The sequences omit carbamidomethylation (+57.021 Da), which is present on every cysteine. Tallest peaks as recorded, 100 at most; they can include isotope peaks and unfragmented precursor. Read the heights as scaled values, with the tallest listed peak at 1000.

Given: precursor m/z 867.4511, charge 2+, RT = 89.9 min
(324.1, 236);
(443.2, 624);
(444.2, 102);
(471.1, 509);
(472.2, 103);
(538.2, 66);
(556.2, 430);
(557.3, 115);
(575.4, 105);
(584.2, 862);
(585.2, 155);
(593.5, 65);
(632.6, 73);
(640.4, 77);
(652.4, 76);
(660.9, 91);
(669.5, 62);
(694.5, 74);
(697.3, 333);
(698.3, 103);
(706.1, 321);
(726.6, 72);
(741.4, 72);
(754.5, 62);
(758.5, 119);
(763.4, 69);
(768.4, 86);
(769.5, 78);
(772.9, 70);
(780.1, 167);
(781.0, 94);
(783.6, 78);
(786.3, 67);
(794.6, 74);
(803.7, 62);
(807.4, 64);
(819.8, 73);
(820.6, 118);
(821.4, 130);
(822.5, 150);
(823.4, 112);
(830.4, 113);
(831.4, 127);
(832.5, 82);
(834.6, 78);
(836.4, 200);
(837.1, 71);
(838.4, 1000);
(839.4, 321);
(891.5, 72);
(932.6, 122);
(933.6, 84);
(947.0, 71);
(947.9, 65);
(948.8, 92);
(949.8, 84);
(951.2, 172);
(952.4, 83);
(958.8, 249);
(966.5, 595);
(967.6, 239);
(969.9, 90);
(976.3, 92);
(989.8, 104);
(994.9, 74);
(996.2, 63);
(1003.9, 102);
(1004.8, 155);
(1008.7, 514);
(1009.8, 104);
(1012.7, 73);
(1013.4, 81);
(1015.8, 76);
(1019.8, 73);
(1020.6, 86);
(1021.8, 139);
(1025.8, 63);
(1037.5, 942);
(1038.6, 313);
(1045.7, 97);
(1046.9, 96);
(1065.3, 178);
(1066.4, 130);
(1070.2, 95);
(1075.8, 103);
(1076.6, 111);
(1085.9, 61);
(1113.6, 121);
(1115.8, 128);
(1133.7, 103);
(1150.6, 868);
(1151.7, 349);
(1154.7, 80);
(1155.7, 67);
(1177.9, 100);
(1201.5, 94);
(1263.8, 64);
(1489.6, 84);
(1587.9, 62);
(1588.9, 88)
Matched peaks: 838.4 = y7 | 1037.5 = y9 | 1150.6 = y10 | 584.2 = b5 | 443.2 = a4 | 966.5 = y8 | 471.1 = b4 | 556.2 = a5 | 1151.7 = y10 M+1 | 697.3 = b6 | 839.4 = y7 M+1 | 706.1 = y12 2+ | 1038.6 = y9 M+1 | 967.6 = y8 M+1 | 324.1 = b3 | 585.2 = b5 M+1 | 1076.6 = b10-H2O | 472.2 = b4 M+1 | 698.3 = b6 M+1 | 768.4 = b7 | 640.4 = y5 | 741.4 = y6 | 763.4 = y13 2+ | 754.5 = y13-H2O 2+
Proposed peptides:
  (pyro)-QPDFILAKPTTFMNK, probability 99%
Mods: cyclisation to pyroglutamate on the N-terminus
Formula: C81H124N18O22S
Share of listed intensity explained: 53%
Bond coverage: 9 of 14
Protein's organism: Mesomycoplasma hyopneumoniae
Observed mass: 1732.888 Da
Stretches of unproven order: Q1-P2, T11-K15

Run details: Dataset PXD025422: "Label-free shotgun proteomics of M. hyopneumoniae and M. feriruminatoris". Organisms in this study: Mesomycoplasma hyopneumoniae 232 and Mycoplasma feriruminatoris. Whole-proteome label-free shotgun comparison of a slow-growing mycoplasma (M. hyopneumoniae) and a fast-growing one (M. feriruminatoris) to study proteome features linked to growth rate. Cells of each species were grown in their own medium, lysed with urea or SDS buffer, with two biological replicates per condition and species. Protease used: trypsin. Run on LTQ Orbitrap Velos, fragmented with CID. MS2 resolution: low (0.5 m/z tolerance).